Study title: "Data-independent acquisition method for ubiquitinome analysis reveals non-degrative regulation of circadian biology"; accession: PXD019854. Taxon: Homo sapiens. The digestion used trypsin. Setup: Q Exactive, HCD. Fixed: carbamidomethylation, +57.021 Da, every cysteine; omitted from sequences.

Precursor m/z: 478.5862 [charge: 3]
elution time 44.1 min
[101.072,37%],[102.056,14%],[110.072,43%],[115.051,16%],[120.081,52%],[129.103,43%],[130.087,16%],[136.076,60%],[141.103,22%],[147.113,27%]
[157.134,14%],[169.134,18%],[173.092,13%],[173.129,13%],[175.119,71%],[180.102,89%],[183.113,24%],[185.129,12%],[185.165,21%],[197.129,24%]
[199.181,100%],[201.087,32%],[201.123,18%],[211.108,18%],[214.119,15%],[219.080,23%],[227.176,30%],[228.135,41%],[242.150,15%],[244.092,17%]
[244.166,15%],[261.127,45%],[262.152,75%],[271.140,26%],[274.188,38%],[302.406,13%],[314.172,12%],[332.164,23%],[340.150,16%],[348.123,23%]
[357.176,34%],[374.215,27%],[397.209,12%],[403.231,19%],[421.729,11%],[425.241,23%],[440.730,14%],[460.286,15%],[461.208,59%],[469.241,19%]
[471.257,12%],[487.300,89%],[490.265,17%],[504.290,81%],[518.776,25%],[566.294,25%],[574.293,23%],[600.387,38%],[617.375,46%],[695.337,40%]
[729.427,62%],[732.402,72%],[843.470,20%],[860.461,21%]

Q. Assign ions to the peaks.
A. 175.119 y1 +R, 262.152 y2 +S, 504.290 y3 +K[GG], 617.375 y4 +L, 732.402 y5 +D, 860.461 y6 +Q, 261.127 b2 +LM[Oxidation], 332.164 b3 +A, 461.208 b4 +E, 574.293 b5 +I, 421.729 y6-H2O(2+), 197.129 b2-CH4SO, 397.209 b4-CH4SO, 314.172 int. AEI, 348.123 int. M[Oxidation]AE, 357.176 int. IQD, 471.257 int. DLK[GG], 101.072 imm. Q, 102.056 imm. E

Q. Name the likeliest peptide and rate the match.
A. LM[Oxidation]AEIQDLK[GG]SR
Assignment confidence: 99%

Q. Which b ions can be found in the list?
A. b2, b3, b4 and b5.

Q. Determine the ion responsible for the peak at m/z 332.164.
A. The ion b3 gives the peak at m/z 332.164; it corresponds to the first 3 residues (LMA), charge 1+.